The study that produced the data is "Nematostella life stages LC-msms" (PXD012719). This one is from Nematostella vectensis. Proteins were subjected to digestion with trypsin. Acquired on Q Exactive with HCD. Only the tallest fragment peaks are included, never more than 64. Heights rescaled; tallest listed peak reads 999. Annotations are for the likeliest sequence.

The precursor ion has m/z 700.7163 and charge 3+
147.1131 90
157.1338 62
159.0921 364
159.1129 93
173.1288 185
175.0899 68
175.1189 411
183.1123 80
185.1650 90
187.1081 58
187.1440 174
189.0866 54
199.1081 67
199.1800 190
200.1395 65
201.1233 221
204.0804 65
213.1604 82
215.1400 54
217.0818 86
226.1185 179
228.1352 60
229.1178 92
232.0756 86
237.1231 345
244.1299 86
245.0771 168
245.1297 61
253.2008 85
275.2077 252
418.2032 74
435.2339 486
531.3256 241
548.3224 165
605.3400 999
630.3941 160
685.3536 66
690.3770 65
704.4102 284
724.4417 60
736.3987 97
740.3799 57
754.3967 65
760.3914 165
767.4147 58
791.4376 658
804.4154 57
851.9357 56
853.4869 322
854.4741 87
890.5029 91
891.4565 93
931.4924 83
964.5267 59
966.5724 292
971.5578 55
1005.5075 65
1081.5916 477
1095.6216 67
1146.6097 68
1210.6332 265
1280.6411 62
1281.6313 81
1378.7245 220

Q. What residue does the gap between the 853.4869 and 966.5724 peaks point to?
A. The step is 113.0855; leucine or isoleucine (L/I) has residue mass 113.0841 and matches it.

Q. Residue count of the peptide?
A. The peptide has 19 residues.

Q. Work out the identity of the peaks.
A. 175.1189 y1 | 435.2339 y3 | 548.3224 y4 | 605.3400 y5 | 704.4102 y6 | 791.4376 y7 | 890.5029 y8 | 853.4869 b8 | 966.5724 b9 | 1081.5916 b10 | 1210.6332 b11 | 418.2032 y3-NH3 | 736.3987 b7-H2O | 1378.7245 b13-H2O | 159.1129 int(VS-CO) | 173.1288 int(TV-CO) | 183.1123 int(TV-H2O) | 185.1650 int(VL-CO) | 187.1081 int(VS) | 199.1081 int(PT) | 201.1233 int(TV) | 213.1604 int(VL) | 217.0818 int(DE-CO) | 226.1185 int(SVG-H2O) | 229.1178 int(LD) | 244.1299 int(SVG) | 245.0771 int(DE) | 245.1297 int(PF)

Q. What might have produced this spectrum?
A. IPTPFPTVLDEVSVGIPYR
Certainty: confident, 99%